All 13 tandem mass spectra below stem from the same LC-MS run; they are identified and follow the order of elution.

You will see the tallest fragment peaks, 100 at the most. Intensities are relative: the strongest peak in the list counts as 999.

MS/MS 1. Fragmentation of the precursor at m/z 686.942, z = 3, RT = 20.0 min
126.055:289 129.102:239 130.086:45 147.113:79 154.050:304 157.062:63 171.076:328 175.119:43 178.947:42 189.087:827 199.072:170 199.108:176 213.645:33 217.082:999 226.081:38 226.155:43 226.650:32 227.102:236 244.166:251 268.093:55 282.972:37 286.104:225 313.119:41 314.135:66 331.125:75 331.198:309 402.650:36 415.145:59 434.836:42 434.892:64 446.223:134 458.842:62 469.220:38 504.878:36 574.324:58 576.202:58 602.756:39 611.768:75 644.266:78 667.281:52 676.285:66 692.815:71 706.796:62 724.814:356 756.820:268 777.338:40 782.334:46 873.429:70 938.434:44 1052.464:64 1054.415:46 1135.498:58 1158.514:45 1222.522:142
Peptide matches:
1. SESENPESM[Oxidation]DSM[Oxidation]EKDSPK, probability 0.99
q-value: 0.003
Species: Treponema denticola
Annotated peaks:
y1 147.113
y2 244.166
y3 331.198
y4 446.223
y5 574.324
y8(2+) 469.220
y9 1052.464
y13(2+) 756.820
b2 217.082
y1-H2O 129.102
y1-NH3 130.086
y2-H2O 226.155
y8-CH4SO 873.429
y10-CH4SO 1135.498
y11-CH4SO 1222.522
y13-CH4SO(2+) 724.814
b2-H2O 199.072
b3-H2O 286.104
b4-H2O 415.145
a2 189.087
internal PE-CO 199.108
internal PE 227.102
internal PES 314.135
internal SEN 331.125
internal PESM[Oxidation]D 576.202

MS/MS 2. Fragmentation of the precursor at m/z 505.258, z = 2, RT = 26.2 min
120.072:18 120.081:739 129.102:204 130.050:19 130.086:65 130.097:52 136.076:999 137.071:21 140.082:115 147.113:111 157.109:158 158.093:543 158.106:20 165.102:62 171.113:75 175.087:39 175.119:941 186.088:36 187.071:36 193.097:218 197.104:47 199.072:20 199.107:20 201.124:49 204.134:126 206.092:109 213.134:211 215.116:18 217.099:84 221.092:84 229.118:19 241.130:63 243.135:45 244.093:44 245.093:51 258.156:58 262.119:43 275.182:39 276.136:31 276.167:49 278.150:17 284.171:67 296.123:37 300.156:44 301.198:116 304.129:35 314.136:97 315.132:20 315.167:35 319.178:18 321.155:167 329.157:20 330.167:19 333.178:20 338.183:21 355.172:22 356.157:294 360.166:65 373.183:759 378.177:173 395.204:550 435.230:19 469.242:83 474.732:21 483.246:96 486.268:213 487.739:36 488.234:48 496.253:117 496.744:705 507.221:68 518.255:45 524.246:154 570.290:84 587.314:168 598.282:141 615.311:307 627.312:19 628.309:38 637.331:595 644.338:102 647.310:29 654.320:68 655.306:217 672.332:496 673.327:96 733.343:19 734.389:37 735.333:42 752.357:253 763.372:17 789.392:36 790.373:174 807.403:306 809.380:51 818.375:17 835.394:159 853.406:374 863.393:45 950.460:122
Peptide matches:
1. RTDIEGYR, probability 0.99
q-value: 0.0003
Species: Treponema denticola
Annotated peaks:
y1 175.119
y2 338.183
y3 395.204
y4 524.246
y5 637.331
y6 752.357
y7 853.406
b2 258.156
b3 373.183
b4 486.268
b5 615.311
b6 672.332
b7 835.394
y1-H2O 157.109
y1-NH3 158.093
y2-NH3 321.155
y3-NH3 378.177
y4-NH3 507.221
y6-NH3 735.333
b2-NH3 241.130
b3-H2O 355.172
b3-NH3 356.157
b4-NH3 469.242
b5-NH3 598.282
b6-H2O 654.320
b6-NH3 655.306
b7-NH3 818.375
a5 587.314
a6 644.338
a7 807.403
prec-H2O(2+) 496.253
prec-NH3(2+) 496.744
internal EG 187.071
internal GY-CO 193.097
internal DI-CO 201.124
internal GY 221.092
internal DI 229.118
internal IE 243.135
internal IEG 300.156
internal TDI 330.167
Y immonium 136.076

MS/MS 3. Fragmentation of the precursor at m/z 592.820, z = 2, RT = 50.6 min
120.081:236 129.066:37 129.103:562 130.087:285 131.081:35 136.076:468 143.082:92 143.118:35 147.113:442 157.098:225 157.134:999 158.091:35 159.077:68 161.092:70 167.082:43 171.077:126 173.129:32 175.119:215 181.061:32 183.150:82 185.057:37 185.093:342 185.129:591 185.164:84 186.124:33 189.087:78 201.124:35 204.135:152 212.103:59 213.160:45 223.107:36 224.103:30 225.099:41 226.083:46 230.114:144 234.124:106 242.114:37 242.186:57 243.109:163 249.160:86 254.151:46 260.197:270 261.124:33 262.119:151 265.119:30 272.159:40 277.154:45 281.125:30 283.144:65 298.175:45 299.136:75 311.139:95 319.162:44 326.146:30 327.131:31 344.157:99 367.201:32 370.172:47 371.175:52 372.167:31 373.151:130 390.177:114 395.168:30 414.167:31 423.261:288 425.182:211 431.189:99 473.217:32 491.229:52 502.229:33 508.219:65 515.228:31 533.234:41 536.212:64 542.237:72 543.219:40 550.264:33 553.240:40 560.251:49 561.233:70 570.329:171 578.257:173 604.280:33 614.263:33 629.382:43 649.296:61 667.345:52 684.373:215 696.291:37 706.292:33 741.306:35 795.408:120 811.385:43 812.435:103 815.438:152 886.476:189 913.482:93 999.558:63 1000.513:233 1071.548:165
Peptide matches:
1. IASTQNFYLK, probability 0.99
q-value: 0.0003
Species: Treponema denticola
Annotated peaks:
y1 147.113
y2 260.197
y3 423.261
y4 570.329
y5 684.373
y6 812.435
y7 913.482
y8 1000.513
y9 1071.548
b2 185.129
b3 272.159
y1-H2O 129.103
y1-NH3 130.087
y2-H2O 242.186
y5-NH3 667.345
y6-NH3 795.408
b3-H2O 254.151
a2 157.134
internal AS-CO 131.081
internal AS 159.077
internal ST-CO 161.092
internal ST-H2O 171.077
internal ST 189.087
internal TQ-H2O 212.103
internal TQ 230.114
internal NF-CO 234.124
internal QN 243.109
internal YL-CO 249.160
internal NF 262.119
internal YL 277.154
internal FY-CO 283.144
internal FY 311.139
internal TQN-H2O 326.146
internal TQN 344.157
internal QNF 390.177
internal NFY 425.182
internal STQN 431.189
internal TQNF 491.229
internal QNFY 553.240
F immonium 120.081
Y immonium 136.076

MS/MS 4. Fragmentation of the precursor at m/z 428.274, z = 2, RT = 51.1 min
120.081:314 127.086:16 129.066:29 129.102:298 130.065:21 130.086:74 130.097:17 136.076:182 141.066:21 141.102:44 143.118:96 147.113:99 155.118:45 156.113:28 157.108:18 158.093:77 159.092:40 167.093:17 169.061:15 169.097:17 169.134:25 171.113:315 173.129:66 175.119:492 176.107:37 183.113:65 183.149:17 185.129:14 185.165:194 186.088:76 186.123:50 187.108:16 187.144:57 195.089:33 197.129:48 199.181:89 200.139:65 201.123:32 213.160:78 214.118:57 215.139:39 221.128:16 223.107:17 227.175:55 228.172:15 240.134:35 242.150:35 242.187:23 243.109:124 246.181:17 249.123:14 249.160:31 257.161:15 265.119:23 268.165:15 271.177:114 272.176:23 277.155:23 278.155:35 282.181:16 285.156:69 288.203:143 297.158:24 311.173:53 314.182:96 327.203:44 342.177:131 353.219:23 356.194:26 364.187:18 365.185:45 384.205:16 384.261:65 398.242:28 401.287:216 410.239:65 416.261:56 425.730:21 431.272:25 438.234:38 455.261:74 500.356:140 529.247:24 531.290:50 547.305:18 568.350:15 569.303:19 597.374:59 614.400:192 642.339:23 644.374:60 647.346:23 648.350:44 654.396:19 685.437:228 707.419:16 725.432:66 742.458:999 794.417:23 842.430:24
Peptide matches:
1. IGANVLIR, probability 0.99
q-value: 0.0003
Species: Treponema denticola
Annotated peaks:
y1 175.119
y2 288.203
y3 401.287
y4 500.356
y5 614.400
y6 685.437
y7 742.458
b2 171.113
b3 242.150
b4 356.194
b5 455.261
b6 568.350
y1-H2O 157.108
y1-NH3 158.093
y2-NH3 271.177
y3-NH3 384.261
y5-NH3 597.374
y7-NH3 725.432
b5-NH3 438.234
a2 143.118
internal GA 129.066
internal VL-CO 185.165
internal AN 186.088
internal NV-CO 186.123
internal LI-CO 199.181
internal VL 213.160
internal NV 214.118
internal LI 227.175
internal GAN 243.109
internal ANV 285.156
internal GANV 342.177
internal ANVL 398.242
Probably mixed in: NLVIGHTQMLR (3+), giving b3 327.203, y4 547.305, y5 648.350, y7 842.430

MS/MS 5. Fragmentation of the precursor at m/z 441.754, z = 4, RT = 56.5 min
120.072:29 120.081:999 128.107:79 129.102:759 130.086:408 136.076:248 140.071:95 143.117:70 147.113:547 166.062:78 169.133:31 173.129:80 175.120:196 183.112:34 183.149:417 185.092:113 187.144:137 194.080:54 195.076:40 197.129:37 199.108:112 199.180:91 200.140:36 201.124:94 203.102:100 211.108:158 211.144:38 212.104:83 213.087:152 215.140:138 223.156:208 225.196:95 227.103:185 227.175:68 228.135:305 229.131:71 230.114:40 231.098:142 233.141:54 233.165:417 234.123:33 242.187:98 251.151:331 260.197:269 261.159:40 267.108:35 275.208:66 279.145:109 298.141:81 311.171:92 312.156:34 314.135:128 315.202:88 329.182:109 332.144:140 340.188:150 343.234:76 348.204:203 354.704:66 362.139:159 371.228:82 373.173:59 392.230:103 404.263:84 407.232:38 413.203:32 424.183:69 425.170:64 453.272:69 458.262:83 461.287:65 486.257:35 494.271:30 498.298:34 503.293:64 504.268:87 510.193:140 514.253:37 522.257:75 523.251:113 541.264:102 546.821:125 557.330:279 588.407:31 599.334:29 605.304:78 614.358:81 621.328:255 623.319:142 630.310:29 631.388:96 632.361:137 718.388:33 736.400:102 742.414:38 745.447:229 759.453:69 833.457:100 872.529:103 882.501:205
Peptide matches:
1. VQTETLPIHLKDEIK, probability 0.99
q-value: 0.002
Species: Treponema denticola
Annotated peaks:
y1 147.113
y2 260.197
y4 504.268
y5 632.361
y6 745.447
y8(2+) 498.298
y9(2+) 546.821
b2 228.135
b3 329.182
b8 882.501
y1-H2O 129.102
y1-NH3 130.086
y2-H2O 242.187
y3-H2O 371.228
y4-H2O 486.257
y5-H2O 614.358
b2-NH3 211.108
b3-H2O 311.171
b3-NH3 312.156
b5-H2O 541.264
a2 200.140
internal TET-H2O 314.135
internal TET 332.144
internal PIH 348.204
internal KDE 373.173
internal LPIH 461.287
internal HLKD 494.271

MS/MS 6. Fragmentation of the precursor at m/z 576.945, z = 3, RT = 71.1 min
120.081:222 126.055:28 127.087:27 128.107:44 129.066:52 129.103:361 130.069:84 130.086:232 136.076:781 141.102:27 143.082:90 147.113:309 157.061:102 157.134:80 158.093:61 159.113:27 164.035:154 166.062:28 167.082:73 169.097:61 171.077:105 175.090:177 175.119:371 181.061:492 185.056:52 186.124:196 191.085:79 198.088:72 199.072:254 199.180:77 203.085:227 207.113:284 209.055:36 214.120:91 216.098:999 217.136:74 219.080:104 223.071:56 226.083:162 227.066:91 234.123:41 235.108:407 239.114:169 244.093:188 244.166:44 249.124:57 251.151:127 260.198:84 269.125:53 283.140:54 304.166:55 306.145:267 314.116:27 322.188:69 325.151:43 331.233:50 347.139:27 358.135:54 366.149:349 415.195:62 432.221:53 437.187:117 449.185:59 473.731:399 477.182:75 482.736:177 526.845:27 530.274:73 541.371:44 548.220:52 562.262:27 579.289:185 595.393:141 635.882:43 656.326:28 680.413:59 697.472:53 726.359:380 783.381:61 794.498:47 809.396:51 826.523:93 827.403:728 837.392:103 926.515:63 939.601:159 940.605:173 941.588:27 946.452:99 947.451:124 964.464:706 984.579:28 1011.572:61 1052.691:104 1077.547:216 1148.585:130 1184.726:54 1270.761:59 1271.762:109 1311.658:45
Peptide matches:
1. SQMAYAIHTFFQER, probability 0.99
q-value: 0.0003
Species: Treponema denticola
Annotated peaks:
y1 175.119
y2 304.166
y3 432.221
y4 579.289
y5 726.359
y6 827.403
y7 964.464
y7(2+) 482.736
y8 1077.547
y9 1148.585
y10 1311.658
y10(2+) 656.326
b2 216.098
b3 347.139
y1-NH3 158.093
y3-NH3 415.195
y4-NH3 562.262
y6-H2O 809.396
y7-H2O 946.452
y7-H2O(2+) 473.731
y8-H2O(2+) 530.274
b2-H2O 198.088
b2-NH3 199.072
internal MA-CO 175.090
internal MA 203.085
internal AY-CO 207.113
internal AY 235.108
internal HT 239.114
internal TF 249.124
internal IH 251.151
internal AYA 306.145
internal AIH 322.188
internal MAY 366.149
internal MAYA 437.187
F immonium 120.081
Y immonium 136.076
Probably mixed in: NENVSMILERPLAIK (3+), giving y1 147.113, b2 244.093, y2 260.198, y3 331.233, b3 358.135, y5 541.371, y6 697.472, y8 939.601, y11 1270.761

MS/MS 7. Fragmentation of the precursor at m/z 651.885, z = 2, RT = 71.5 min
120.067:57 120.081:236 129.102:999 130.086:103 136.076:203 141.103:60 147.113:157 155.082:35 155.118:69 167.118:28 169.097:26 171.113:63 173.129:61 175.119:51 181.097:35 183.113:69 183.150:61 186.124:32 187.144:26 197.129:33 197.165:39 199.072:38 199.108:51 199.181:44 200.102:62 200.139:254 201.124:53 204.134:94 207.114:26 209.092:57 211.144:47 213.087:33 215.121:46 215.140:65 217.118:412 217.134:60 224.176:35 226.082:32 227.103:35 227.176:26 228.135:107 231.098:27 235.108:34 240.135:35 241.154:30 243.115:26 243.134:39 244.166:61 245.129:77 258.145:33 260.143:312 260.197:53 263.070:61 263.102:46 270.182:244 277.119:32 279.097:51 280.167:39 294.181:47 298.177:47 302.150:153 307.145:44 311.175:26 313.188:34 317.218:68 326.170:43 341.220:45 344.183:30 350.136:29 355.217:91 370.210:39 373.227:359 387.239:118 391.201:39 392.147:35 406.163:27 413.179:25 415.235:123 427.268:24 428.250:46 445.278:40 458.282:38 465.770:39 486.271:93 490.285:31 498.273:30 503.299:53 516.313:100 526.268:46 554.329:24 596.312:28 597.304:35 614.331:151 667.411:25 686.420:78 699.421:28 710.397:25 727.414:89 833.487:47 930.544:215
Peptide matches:
1. MKIPFGIAQIGK, probability 0.99
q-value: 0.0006
Species: Treponema denticola
Annotated peaks:
y1 147.113
y2 204.134
y3 317.218
y4 445.278
y5 516.313
y7 686.420
y8 833.487
y9 930.544
y9(2+) 465.770
b2 260.143
b3 373.227
y1-H2O 129.102
y1-NH3 130.086
y2-H2O 186.124
y4-H2O 427.268
y4-NH3 428.250
b2-NH3 243.115
b3-H2O 355.217
internal PFG 302.150
internal IAQ 313.188
internal GIAQ 370.210
internal IPFG 415.235
internal PFGIA 486.271
internal PFGIAQ 614.331
F immonium 120.081

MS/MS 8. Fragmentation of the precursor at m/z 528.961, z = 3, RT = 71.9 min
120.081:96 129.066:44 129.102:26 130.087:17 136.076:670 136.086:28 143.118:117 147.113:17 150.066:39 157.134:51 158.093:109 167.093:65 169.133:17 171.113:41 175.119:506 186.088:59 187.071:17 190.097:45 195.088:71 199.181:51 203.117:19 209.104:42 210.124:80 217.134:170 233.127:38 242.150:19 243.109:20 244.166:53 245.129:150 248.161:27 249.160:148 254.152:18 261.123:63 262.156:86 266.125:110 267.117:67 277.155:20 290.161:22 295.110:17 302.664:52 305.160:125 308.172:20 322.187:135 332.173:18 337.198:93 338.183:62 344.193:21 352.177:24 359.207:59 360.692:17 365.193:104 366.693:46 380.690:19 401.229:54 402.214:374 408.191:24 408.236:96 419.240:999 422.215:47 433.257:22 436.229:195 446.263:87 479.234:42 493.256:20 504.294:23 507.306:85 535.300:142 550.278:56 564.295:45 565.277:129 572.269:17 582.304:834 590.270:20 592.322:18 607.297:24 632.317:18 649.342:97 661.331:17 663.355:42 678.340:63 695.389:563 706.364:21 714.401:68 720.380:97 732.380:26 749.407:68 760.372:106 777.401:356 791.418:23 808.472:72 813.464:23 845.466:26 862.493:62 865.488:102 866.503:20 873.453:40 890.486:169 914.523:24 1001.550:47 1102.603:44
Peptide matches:
1. GLGHAVNAGLLYPFR, probability 0.99
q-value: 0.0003
Species: Treponema denticola
Annotated peaks:
y1 175.119
y2 322.187
y3 419.240
y3(2+) 210.124
y4 582.304
y5 695.389
y6 808.472
y7 865.488
b2 171.113
b4 365.193
b5 436.229
b6 535.300
b7 649.342
b8 720.380
b8(2+) 360.692
b9 777.401
b10 890.486
y1-NH3 158.093
y2-NH3 305.160
y3-H2O 401.229
y3-NH3 402.214
y4-H2O 564.295
y4-NH3 565.277
b7-NH3 632.317
b8-NH3(2+) 352.177
b9-NH3 760.372
b9-NH3(2+) 380.690
b10-NH3 873.453
a2 143.118
a4 337.198
a5 408.236
a6 507.306
a9 749.407
a10 862.493
internal AG 129.066
internal GH-CO 167.093
internal NA 186.088
internal GH 195.088
internal HA 209.104
internal PF-CO 217.134
internal YP-CO 233.127
internal NAG 243.109
internal PF 245.129
internal LY-CO 249.160
internal YP 261.123
internal GHA 266.125
internal LY 277.155
internal LGH 308.172
internal YPF 408.191
internal HAVN 422.215
F immonium 120.081
Y immonium 136.076
Probably mixed in: IAGELTSTVFHIAAR (3+), giving b3 242.150, y6 714.401, y8 914.523, y9 1001.550, y10 1102.603

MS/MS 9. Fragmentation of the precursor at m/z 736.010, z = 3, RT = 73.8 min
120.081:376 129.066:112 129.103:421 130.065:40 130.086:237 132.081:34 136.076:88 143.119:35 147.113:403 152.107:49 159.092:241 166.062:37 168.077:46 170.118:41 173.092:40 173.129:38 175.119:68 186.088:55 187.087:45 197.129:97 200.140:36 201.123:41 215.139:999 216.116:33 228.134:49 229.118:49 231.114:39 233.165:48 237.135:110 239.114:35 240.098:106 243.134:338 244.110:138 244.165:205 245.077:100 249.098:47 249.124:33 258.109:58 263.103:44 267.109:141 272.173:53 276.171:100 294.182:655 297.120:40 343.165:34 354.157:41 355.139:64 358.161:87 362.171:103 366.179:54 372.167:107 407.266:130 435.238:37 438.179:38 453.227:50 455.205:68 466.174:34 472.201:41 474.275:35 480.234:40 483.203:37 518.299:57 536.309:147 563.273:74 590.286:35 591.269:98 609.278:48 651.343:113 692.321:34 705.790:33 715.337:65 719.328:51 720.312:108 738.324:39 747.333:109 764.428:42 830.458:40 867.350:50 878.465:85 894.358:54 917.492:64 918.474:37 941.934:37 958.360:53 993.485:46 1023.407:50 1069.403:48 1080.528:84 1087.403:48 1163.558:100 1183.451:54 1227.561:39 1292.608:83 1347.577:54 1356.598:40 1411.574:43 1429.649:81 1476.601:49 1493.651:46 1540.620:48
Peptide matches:
1. LEQGWVHEM[Oxidation]SDNLDEIFK, probability 0.99
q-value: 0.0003
Species: Treponema denticola
Annotated peaks:
y1 147.113
y2 294.182
y3 407.266
y4 536.309
y5 651.343
y6 764.428
y7 878.465
y8 993.485
y9 1080.528
y10 1227.561
y11 1356.598
y12 1493.651
y12(2+) 747.333
b2 243.134
y1-H2O 129.103
y1-NH3 130.086
y2-H2O 276.171
y4-H2O 518.299
y10-CH4SO 1163.558
y11-CH4SO 1292.608
y12-CH4SO(2+) 715.337
y12-H2O(2+) 738.324
a2 215.139
internal QG 186.088
internal NL-CO 200.140
internal LD-CO 201.123
internal NL 228.134
internal LD 229.118
internal VH 237.135
internal HE-CO 239.114
internal EQ-H2O 240.098
internal GW 244.110
internal DE 245.077
internal HE-H2O 249.098
internal EQ 258.109
internal HE 267.109
internal LDE 358.161
internal VHE 366.179
internal QGW 372.167
internal GWVH 480.234
F immonium 120.081
W immonium 159.092

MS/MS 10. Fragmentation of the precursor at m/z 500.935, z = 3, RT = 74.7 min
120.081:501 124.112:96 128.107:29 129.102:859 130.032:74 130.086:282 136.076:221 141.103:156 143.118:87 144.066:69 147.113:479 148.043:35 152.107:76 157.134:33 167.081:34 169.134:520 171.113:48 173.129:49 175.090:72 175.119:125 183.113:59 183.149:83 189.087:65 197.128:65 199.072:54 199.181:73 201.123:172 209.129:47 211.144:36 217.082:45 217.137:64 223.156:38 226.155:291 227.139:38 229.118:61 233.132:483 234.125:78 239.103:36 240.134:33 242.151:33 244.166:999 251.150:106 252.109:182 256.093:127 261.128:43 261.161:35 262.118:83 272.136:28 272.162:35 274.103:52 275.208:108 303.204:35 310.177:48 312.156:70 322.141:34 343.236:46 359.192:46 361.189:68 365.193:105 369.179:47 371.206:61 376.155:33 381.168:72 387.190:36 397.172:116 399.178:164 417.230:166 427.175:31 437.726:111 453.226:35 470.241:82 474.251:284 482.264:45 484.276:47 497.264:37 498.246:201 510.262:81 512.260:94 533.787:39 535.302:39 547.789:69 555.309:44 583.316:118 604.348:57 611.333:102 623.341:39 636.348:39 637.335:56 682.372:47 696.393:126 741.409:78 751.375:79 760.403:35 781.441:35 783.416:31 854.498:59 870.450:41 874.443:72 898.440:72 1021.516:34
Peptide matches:
1. M[Oxidation]IDTGILHNFVPK, probability 0.99
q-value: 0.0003
Species: Treponema denticola
Annotated peaks:
y1 147.113
y2 244.166
y3 343.236
y5 604.348
y6 741.409
y6(2+) 371.206
y7 854.498
b2 261.128
b3 376.155
b7 760.403
y1-H2O 129.102
y1-NH3 130.086
y2-H2O 226.155
y2-NH3 227.139
b2-CH4SO 197.128
b3-CH4SO 312.156
b7-CH4SO 696.393
a2 233.132
internal DTG-H2O 256.093
internal TGI 272.162
internal DTG 274.103
internal NFV 361.189
internal LHN 365.193
internal IDTG 387.190
internal HNF 399.178
internal HNFV 498.246
internal LHNF 512.260
F immonium 120.081

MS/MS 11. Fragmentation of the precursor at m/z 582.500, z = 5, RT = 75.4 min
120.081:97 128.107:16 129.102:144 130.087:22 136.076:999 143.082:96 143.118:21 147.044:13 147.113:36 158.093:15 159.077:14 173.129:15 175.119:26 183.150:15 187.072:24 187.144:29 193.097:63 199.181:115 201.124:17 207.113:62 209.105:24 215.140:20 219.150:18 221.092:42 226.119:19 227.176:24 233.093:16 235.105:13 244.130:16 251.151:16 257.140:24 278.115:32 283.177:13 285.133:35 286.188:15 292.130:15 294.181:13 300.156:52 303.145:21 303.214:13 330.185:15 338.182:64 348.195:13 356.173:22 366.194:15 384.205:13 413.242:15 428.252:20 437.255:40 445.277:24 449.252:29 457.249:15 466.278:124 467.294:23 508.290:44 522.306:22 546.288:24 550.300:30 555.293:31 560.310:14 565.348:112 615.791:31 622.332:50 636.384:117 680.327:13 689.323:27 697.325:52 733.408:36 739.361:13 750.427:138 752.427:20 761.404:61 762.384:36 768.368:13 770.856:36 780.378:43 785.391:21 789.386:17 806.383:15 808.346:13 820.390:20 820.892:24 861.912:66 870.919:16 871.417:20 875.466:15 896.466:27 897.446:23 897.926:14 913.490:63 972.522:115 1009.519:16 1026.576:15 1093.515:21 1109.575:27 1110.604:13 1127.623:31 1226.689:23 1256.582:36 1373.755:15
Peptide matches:
1. AAYGYSDKDAATLAHFVTIYNAVYRK, probability 0.90
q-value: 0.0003
Species: Treponema denticola
Annotated peaks:
y1 147.113
y2 303.214
y3 466.278
y4 565.348
y4(2+) 283.177
y5 636.384
y6 750.427
y7 913.490
y7(2+) 457.249
y8 1026.576
y9 1127.623
y10 1226.689
y11 1373.755
b2 143.082
b15(2+) 768.368
y1-H2O 129.102
y1-NH3 130.087
y2-NH3 286.188
y3-NH3 449.252
y7-NH3 896.466
y9-NH3 1110.604
internal DA-CO 159.077
internal VT-CO 173.129
internal DA 187.072
internal TL-CO 187.144
internal YG-CO 193.097
internal VT 201.124
internal AH 209.105
internal TL 215.140
internal YG 221.092
internal DK 244.130
internal HF-CO 257.140
internal YN 278.115
internal HF 285.133
internal AYG 292.130
internal FVT-H2O 330.185
internal FVT 348.195
internal AHF 356.173
internal HFV 384.205
F immonium 120.081
Y immonium 136.076
Probably mixed in: IIGELIHPIAMDQGLK (3+), giving b2 227.176, b4 413.242, y4 445.277, y7 762.384, y8 875.466, y9 972.522, y10 1109.575

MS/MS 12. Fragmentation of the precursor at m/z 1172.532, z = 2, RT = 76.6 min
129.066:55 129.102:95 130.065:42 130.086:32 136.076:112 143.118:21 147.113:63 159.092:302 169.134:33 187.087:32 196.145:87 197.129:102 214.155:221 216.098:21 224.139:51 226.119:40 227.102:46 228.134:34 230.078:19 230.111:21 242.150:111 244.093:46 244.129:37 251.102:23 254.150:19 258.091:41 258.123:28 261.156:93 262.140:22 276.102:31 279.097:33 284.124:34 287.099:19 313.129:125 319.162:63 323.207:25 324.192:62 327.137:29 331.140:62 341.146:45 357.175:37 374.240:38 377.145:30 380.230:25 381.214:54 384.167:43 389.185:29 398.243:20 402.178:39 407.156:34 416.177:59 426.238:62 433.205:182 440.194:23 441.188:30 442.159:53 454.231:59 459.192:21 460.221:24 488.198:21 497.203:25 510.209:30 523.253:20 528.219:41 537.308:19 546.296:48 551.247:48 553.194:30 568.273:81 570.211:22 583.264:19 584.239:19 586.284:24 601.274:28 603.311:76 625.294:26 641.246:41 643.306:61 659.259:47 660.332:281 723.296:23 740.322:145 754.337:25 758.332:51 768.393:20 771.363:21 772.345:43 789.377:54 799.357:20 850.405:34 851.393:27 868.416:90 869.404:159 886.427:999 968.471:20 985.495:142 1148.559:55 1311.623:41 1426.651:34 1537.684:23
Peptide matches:
1. GSWAGSMLQDYYVPEGGLNGDK, probability 0.99
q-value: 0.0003
Species: Treponema denticola
Annotated peaks:
y1 147.113
y2 262.140
y3 319.162
y4 433.205
y6 603.311
y7 660.332
y8 789.377
y9 886.427
y10 985.495
y11 1148.559
y12 1311.623
y13 1426.651
b3 331.140
b4 402.178
y1-H2O 129.102
y1-NH3 130.086
y2-H2O 244.129
y4-NH3 416.177
y6-NH3 586.284
y7-NH3 643.306
y8-H2O 771.363
y9-H2O 868.416
y9-NH3 869.404
y10-NH3 968.471
b3-H2O 313.129
b4-H2O 384.167
b5-H2O 441.188
b6-H2O 528.219
b7-H2O 659.259
b8-H2O 772.345
b14-H2O 1537.684
internal AG 129.066
internal VP-CO 169.134
internal VP 197.129
internal LQ-CO 214.155
internal AGS 216.098
internal PE 227.102
internal LN 228.134
internal LQ 242.150
internal QD 244.093
internal DY-CO 251.102
internal GSM-H2O 258.091
internal WA 258.123
internal GSM 276.102
internal DY 279.097
internal PEG 284.124
internal NGD 287.099
internal YY 327.137
internal PEGG 341.146
internal LQD 357.175
internal GSML 389.185
internal QDY 407.156
internal DYY 442.159
internal PEGGL 454.231
internal SMLQ 460.221
internal YYVP 523.253
internal PEGGLN 568.273
Y immonium 136.076
W immonium 159.092

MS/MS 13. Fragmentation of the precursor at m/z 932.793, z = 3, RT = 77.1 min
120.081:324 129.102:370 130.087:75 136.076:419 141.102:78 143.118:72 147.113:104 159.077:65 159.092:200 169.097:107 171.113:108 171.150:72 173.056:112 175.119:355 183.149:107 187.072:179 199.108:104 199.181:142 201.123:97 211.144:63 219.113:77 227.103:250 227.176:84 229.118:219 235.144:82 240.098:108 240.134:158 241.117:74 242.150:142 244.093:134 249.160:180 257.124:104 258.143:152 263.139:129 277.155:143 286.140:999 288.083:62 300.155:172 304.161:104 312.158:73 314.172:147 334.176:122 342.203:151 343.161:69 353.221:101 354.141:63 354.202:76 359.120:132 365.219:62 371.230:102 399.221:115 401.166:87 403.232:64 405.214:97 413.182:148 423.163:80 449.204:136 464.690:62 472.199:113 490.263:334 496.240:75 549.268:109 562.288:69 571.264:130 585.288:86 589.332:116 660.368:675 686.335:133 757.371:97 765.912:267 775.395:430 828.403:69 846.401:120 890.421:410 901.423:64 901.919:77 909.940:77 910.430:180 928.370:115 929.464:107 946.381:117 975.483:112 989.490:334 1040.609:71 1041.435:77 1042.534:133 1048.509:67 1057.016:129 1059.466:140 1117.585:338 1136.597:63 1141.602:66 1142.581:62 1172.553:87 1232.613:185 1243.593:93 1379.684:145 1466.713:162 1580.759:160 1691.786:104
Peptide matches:
1. GDLLDAVYLQQNSFDKVDDAVSVER, probability 0.99
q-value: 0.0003
Species: Treponema denticola
Annotated peaks:
y1 175.119
y2 304.161
y3 403.232
y4 490.263
y5 589.332
y6 660.368
y7 775.395
y8 890.421
y9 989.490
y10 1117.585
y11 1232.613
y12 1379.684
y13 1466.713
y14 1580.759
y17(2+) 975.483
y18(2+) 1057.016
b2 173.056
b3 286.140
b4 399.221
b6 585.288
y15-NH3 1691.786
y15-NH3(2+) 846.401
y16-H2O(2+) 909.940
y16-NH3(2+) 910.430
y18-NH3(2+) 1048.509
b5-H2O 496.240
a3 258.143
a4 371.230
internal AV-CO 143.118
internal DA-CO 159.077
internal AV 171.113
internal DA 187.072
internal LL-CO 199.181
internal DL-CO 201.123
internal LL 227.176
internal DL 229.118
internal VY-CO 235.144
internal LQ 242.150
internal YL-CO 249.160
internal QQ 257.124
internal VY 263.139
internal YL 277.155
internal LDA 300.155
internal AVY 334.176
internal DLL 342.203
internal VDDA 401.166
internal YLQ 405.214
internal DAVY 449.204
F immonium 120.081
Y immonium 136.076

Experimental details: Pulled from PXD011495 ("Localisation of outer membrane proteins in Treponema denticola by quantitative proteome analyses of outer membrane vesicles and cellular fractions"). Species sampled: Treponema denticola ATCC 35405. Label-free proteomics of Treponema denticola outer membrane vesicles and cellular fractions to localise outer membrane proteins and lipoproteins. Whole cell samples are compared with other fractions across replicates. Conditions of this sample: strain: ATCC 35405. Proteolysis: trypsin. Fragmentation by HCD; spectra measured on Q Exactive.